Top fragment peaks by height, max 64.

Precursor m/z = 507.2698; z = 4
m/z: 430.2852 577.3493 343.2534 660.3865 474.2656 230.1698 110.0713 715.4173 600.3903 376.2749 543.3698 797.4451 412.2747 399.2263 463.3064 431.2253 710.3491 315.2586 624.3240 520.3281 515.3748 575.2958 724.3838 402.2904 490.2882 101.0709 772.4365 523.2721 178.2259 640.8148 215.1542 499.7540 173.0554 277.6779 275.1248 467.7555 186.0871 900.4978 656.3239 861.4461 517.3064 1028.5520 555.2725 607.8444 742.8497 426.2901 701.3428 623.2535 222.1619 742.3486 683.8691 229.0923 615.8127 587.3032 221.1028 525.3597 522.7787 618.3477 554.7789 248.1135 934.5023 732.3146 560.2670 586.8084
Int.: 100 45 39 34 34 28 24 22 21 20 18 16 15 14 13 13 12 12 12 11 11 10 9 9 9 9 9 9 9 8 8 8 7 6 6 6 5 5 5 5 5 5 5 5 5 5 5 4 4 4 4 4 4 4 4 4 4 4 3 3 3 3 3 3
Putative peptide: (tmt)-LSIGDGQQHHM(ox)GGSK(tmt)
Conf.: 0.99
Precursor error: +1.6 ppm
Share of listed intensity explained: 79%
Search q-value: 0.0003
Protein match: Fibrinogen gamma chain (Fgg, P02680)
Order not shown by the fragments: none
Fragment matches: 376.2749 y1; 463.3064 y2; 520.3281 y3; 577.3493 y4; 724.3838 y5; 861.4461 y6; 431.2253 y6^2; 499.7540 y7^2; 656.3239 y10^2; 742.3486 y12^2; 343.2534 b1; 430.2852 b2; 543.3698 b3; 600.3903 b4; 715.4173 b5; 772.4365 b6; 900.4978 b7; 1028.5520 b8; 660.3865 y5-CH4SO; 797.4451 y6-CH4SO; 399.2263 y6-CH4SO^2; 934.5023 y7-CH4SO; 467.7555 y7-CH4SO^2; 554.7789 y8-H2O^2; 555.2725 y8-NH3^2; 624.3240 y10-CH4SO^2; 710.3491 y12-CH4SO^2; 412.2747 b2-H2O; 525.3597 b3-H2O; 315.2586 a1; 402.2904 a2; 515.3748 a3; 173.0554 GD internal; 186.0871 GQ internal; 275.1248 HH internal; 101.0709 immonium Q; 110.0713 immonium H; 230.1698 whole tag; 742.8497 y12^2 13C

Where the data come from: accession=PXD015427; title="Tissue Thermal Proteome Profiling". Origin (species): Rattus norvegicus. Proteins were digested with trypsin. Instrument = Q Exactive; fragmentation = HCD.